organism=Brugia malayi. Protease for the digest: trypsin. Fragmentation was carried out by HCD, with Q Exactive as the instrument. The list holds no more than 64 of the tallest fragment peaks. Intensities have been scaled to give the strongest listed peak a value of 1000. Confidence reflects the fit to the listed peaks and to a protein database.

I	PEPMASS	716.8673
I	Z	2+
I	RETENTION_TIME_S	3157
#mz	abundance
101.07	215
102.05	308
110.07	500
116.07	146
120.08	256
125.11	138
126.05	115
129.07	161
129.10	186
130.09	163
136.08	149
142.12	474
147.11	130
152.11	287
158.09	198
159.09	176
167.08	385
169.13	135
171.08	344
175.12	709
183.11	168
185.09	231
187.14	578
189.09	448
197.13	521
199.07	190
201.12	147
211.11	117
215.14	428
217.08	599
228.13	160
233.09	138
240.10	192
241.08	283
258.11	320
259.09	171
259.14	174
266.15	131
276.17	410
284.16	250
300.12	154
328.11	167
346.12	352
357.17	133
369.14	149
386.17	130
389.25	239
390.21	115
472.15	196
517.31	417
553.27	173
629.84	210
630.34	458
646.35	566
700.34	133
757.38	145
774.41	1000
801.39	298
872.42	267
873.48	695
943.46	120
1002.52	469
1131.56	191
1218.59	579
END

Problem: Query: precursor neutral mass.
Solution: The calculation (m/z − 1.00728) × 2 returns 1431.720 Da.

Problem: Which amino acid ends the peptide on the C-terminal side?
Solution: It is arginine (R).

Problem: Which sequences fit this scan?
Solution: LTSEEVQEQITR (confidence 99%)

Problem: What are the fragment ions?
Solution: Imm-Q = 101.07; Imm-E = 102.05; y1-17 = 158.09; int TS-18 = 171.08; y1 = 175.12; a2 = 187.14; int TS = 189.09; b2-18 = 197.13; int SE-18 = 199.07; b2 = 215.14; int SE = 217.08; int VQ = 228.13; int QE-18 = 240.10; int EE-18 = 241.08; int QE = 258.11; int EE = 259.09; y2-17 = 259.14; y2 = 276.17; b3-18 = 284.16; int SEE-18 = 328.11; int SEE = 346.12; int EVQ = 357.17; int QEQ = 386.17; y3 = 389.25; y4 = 517.31; y5 = 646.35; y6-17 = 757.38; y6 = 774.41; y7 = 873.48; y8 = 1002.52; y9 = 1131.56; y10 = 1218.59

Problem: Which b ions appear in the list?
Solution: b2.